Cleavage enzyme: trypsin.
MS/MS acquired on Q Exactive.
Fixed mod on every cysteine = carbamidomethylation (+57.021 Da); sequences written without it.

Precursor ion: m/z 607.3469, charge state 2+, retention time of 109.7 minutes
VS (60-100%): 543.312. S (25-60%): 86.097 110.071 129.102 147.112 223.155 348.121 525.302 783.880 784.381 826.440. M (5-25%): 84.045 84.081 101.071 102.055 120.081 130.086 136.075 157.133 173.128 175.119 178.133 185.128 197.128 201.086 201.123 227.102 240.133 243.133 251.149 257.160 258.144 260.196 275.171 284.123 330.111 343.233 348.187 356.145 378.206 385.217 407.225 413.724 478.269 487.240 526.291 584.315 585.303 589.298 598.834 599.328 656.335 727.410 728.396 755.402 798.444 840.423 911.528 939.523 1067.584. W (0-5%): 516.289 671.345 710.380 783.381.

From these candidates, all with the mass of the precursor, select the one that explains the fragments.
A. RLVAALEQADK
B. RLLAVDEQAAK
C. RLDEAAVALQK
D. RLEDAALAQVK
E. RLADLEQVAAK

Answer: C (RLDEAAVALQK).

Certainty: 99%
Explained peaks:
84.045: imm E-H2O
84.081: imm K-NH3
86.097: imm L/I
101.071: imm Q
102.055: imm E
129.102: y(1)-H2O+
130.086: y(1)-NH3+
147.112: y(1)+
257.160: y(2)-H2O+
258.144: y(2)-NH3+
275.171: y(2)+
378.206: b(7)++
385.217: b(3)+
413.724: b(8)++
585.303: b(5)+
598.834: precursor-NH3++
656.335: b(6)+
727.410: a(7)+
755.402: b(7)+
798.444: a(8)+
826.440: b(8)+
911.528: a(9)+
939.523: b(9)+
1067.584: b(10)+